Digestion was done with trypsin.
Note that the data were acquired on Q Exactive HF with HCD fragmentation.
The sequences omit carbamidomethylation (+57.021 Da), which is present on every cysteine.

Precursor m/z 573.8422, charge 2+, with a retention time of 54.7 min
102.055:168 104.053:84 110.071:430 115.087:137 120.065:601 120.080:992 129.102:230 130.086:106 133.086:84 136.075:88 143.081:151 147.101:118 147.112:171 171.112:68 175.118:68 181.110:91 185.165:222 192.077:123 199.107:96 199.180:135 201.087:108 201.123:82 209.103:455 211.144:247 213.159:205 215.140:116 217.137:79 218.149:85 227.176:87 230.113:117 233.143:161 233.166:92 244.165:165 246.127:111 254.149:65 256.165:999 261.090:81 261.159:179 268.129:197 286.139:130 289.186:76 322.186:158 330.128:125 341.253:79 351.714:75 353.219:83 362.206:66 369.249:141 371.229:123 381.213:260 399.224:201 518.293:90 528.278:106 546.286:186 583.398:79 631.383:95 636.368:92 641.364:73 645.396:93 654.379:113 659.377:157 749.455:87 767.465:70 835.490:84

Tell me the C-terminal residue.
Threonine, written T.

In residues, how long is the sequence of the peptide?
The peptide has 11 residues.

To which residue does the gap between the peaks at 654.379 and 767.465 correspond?
The gap amounts to 113.086; the matching residue is leucine or isoleucine (L/I) at residue mass 113.084.

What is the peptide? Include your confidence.
AAILPTSIFLT
Confidence: confident

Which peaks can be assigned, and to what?
b3+ (256.165), imm(F) (120.080), y1+ (120.065), LPTS internal (399.224), PTS-H2O internal (268.129), y1-H2O+ (102.055), PTSIFL internal (659.377), b2+ (143.081), b4+ (369.249), a2+ (115.087), PTS internal (286.139), y2-H2O+ (215.140), b7+ (654.379), b7-H2O+ (636.368), b8-H2O+ (749.455), a4+ (341.253), b8+ (767.465), y3-H2O+ (362.206)

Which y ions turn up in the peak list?
y1.

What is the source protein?
Protein arginine N-methyltransferase 5 (PRMT5, O14744), residues 228 to 238.

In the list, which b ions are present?
b2, b3, b4, b7 and b8.

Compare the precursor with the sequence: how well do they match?
The theoretical m/z is 573.8421, which gives an error of +0.2 ppm.